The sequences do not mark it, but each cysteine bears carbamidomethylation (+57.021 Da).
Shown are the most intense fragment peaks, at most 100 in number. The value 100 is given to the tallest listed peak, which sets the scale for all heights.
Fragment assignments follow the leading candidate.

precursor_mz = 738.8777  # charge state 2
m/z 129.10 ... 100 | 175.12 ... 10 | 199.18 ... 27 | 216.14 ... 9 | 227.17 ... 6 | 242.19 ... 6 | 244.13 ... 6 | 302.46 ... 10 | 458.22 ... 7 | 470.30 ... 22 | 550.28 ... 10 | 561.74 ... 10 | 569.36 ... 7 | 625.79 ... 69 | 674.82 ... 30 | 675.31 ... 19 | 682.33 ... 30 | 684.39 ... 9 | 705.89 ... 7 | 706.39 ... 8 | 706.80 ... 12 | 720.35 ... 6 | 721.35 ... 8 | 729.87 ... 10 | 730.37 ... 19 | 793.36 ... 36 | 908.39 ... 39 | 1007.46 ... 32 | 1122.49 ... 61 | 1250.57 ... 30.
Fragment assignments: y1-H2O at 129.10; a2 at 199.18; b2 at 227.17; int LK at 242.19; int KD at 244.13; int KDVD at 458.22; b4 at 470.30; y4 at 550.28; y9++ at 561.74; b5 at 569.36; y10++ at 625.79; y11++ at 682.33; b6 at 684.39; precursor-H2O++ at 729.87; precursor-NH3++ at 730.37; y6 at 793.36; y7 at 908.39; y8 at 1007.46; y9 at 1122.49; y10 at 1250.57
Leading candidate: LLKDVDNESCRK
Estimated confidence: 99%
Also possible: none close
Modified residues: only the fixed ones
Monoisotopic mass: 1475.7402 Da
Mass error: +0.4 ppm
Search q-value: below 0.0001
Order not shown by the fragments: N7-E8, S9-K12

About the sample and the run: Sample species: Nasonia vitripennis. enzyme=trypsin. The spectra were recorded on Q Exactive HF.